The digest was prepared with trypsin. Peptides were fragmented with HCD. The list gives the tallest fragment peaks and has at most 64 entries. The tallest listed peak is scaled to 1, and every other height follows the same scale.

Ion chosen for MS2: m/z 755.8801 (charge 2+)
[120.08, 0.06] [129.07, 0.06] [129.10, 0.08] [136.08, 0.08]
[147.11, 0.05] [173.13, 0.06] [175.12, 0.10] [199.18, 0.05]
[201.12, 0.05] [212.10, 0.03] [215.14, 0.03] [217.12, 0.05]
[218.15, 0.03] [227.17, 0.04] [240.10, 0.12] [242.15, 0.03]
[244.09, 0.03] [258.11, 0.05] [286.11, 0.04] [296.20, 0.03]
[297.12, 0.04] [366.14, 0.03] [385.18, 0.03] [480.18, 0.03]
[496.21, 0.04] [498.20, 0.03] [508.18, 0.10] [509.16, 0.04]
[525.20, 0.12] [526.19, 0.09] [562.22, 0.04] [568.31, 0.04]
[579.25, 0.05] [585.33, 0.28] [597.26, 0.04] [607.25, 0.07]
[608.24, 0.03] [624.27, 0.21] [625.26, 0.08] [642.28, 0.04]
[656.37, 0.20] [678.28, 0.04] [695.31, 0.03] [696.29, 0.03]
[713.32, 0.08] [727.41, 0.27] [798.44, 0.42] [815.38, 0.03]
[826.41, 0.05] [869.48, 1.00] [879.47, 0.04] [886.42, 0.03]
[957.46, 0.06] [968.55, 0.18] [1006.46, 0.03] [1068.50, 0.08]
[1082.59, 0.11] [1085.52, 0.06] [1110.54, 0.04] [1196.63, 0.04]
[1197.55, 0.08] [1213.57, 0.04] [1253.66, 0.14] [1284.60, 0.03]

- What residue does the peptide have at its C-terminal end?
  Arginine, written R.

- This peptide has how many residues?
  Its length is 15 residues.

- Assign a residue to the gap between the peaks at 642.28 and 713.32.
  The two peaks differ by 71.04; this matches alanine (A), residue mass 71.04.

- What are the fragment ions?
  175.12 is y1+, 240.10 is b2-H2O+, 242.15 is internal VAA, 258.11 is b2+, 286.11 is internal GNN, 297.12 is b3-H2O+, 385.18 is internal GNNV, 525.20 is b5-H2O+, 526.19 is b5-NH3+, 568.31 is y5-NH3+, 585.33 is y5+, 624.27 is b6-H2O+, 625.26 is b6-NH3+, 642.28 is b6+, 656.37 is y6+, 695.31 is b7-H2O+, 696.29 is b7-NH3+, 713.32 is b7+, 727.41 is y7+, 798.44 is y8+, 869.48 is y9+, 968.55 is y10+, 1006.46 is b11-NH3+, 1082.59 is y11+, 1196.63 is y12+, 1253.66 is y13+

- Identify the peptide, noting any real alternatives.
  EQGNNVAAAAPALER, 90%

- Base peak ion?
  What appears at m/z 869.48 is y9+, namely the last 9 residues (AAAAPALER), charge 1+.